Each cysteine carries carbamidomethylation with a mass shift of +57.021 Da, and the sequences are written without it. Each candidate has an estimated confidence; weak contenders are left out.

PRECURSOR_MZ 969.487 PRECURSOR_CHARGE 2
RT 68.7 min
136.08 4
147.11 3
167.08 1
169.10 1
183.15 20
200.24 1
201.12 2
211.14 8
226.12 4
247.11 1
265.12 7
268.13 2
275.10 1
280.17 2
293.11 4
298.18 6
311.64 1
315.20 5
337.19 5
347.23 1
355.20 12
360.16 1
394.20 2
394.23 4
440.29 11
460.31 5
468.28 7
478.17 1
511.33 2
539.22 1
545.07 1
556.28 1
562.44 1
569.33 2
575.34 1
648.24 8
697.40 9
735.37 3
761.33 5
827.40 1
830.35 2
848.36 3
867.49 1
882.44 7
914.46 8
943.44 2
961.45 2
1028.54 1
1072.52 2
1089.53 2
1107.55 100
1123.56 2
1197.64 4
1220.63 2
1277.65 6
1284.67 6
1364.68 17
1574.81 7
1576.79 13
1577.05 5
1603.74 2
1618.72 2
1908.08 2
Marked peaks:
m/z 147.11: y1 +K
m/z 347.23: y3 +SI
m/z 460.31: y4 +L
m/z 575.34: y5 +D
m/z 735.37: y6 +C
m/z 882.44: y7 +F
m/z 1107.55: y9 +PQ
m/z 1220.63: y10 +I
m/z 1277.65: y11 +G
m/z 1364.68: y12 +S
m/z 1574.81: y14 +PI
m/z 293.11: b2 +EY
m/z 1089.53: y9-H2O
m/z 275.10: b2-H2O
m/z 556.28: b5-H2O
m/z 265.12: a2
m/z 169.10: int AP
m/z 183.15: int PI-CO
m/z 201.12: int IS
m/z 211.14: int PI
m/z 226.12: int PQ
m/z 280.17: int PIS-H2O
m/z 298.18: int PIS
m/z 355.20: int PISG
m/z 468.28: int PISGI
m/z 648.24: int PQFCD
m/z 761.33: int PQFCDL
m/z 136.08: Imm-Y
Top hit: EYAPISGIPQFCDLSIK, probability 0.99
Mods: only the fixed ones; Formula: C88H136N20O27S; Calculated mass: 1936.9605 Da; Bonds covered: 12 of 16; Residues the ladder does not order: E1-Y2, P4-I5, P9-Q10, S15-I16

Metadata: Sample from Schistosoma mansoni. Sample details: material: esophageal fragment; time: adult, 45 days after mouse infection. Protein cleavage by trypsin.